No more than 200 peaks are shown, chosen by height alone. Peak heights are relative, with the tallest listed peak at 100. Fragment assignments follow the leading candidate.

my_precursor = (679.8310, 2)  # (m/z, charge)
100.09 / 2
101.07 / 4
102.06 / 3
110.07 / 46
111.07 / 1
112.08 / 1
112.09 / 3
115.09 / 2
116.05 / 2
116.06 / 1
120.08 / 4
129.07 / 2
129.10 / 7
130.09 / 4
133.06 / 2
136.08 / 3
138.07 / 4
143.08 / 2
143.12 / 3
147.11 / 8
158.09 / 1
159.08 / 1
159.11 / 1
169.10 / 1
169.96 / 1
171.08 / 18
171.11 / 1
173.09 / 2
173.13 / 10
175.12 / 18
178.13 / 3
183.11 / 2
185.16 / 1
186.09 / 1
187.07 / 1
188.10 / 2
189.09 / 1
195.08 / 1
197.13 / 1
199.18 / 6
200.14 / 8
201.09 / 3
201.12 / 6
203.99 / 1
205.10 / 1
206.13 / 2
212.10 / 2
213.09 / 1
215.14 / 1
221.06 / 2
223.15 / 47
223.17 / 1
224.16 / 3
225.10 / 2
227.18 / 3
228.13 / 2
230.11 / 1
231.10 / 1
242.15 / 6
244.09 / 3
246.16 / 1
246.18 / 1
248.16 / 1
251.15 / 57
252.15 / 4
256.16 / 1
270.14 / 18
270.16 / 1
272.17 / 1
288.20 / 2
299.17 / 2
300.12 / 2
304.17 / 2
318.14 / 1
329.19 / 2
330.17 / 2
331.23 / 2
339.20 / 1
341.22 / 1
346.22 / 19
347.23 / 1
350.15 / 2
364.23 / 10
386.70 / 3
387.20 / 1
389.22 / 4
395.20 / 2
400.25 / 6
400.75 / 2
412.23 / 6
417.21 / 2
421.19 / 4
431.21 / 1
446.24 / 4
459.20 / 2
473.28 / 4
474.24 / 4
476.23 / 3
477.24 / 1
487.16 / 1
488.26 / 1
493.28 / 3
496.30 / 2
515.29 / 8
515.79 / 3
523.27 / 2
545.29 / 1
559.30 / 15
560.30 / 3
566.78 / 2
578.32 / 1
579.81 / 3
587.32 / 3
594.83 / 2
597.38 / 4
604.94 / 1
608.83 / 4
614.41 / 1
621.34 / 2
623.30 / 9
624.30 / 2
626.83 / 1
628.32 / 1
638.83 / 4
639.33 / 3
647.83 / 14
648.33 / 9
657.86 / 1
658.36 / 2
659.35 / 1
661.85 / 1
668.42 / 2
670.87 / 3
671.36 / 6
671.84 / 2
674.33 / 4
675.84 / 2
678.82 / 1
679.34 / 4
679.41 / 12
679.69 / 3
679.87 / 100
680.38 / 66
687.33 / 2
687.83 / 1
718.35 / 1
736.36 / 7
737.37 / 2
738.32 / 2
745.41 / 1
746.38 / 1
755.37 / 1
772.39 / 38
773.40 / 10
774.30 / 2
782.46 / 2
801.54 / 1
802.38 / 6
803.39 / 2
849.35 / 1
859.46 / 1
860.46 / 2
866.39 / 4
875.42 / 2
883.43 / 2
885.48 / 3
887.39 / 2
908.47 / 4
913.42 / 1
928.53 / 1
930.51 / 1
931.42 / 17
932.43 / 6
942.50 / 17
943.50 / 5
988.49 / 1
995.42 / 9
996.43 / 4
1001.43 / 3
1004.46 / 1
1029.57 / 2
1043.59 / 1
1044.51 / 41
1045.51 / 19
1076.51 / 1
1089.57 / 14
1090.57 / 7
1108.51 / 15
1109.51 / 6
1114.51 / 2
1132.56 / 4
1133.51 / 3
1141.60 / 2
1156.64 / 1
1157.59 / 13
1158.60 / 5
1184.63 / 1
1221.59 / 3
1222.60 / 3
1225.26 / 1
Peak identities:
mz,ion
101.07,immonium Q
102.06,immonium E
110.07,immonium H
111.07,immonium H isotope
112.09,immonium R-NH3
120.08,immonium F
158.09,y1-NH3
175.12,y1
223.15,a2
224.16,a2 isotope
251.15,b2
252.15,b2 isotope
346.22,b3-H2O
347.23,b3-H2O isotope
364.23,b3
412.23,y4-CH4SO
459.20,y4-NH3
476.23,y4
477.24,y4 isotope
493.28,b4
559.30,y5-CH4SO
560.30,y5-CH4SO isotope
621.34,b5
623.30,y5
624.30,y5 isotope
647.83,parent-CH4SO++
648.33,parent-CH4SO++ isotope
674.33,y6-CH4SO
718.35,b6-H2O
736.36,b6
737.37,b6 isotope
738.32,y6
802.38,y7-CH4SO
803.39,y7-CH4SO isotope
849.35,y7-NH3
866.39,y7
883.43,b7
931.42,y8-CH4SO
932.43,y8-CH4SO isotope
995.42,y8
996.43,y8 isotope
1044.51,y9-CH4SO
1045.51,y9-CH4SO isotope
1108.51,y9
1109.51,y9 isotope
1157.59,y10-CH4SO
1158.60,y10-CH4SO isotope
1221.59,y10
1222.60,y10 isotope
ID: HLIEQDFPGM[+15.9949]R
Certainty: confident
Elemental formula: C59H91N17O18S; Monoisotopic mass: 1357.6449 Da; From protein: EH domain-containing protein 1 (EHD1, Q9H4M9); Residues: 77-87; Neutral mass: 1357.647 Da; Order not shown by the fragments: P8-M10
Probably mixed in: SLETENAGLRLR [z=2] - b2 201.12, y2 288.20, b3 330.17, b4 431.21, y5 614.41, y8 928.53, b11 1184.63

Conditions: This sample is of Homo sapiens origin. Recorded for this sample: material: lung tissue, laser capture microdissected; clinical group: non-fibrotic control. Protease: trypsin. Tandem mass spectra were obtained on Q Exactive HF by means of HCD fragmentation.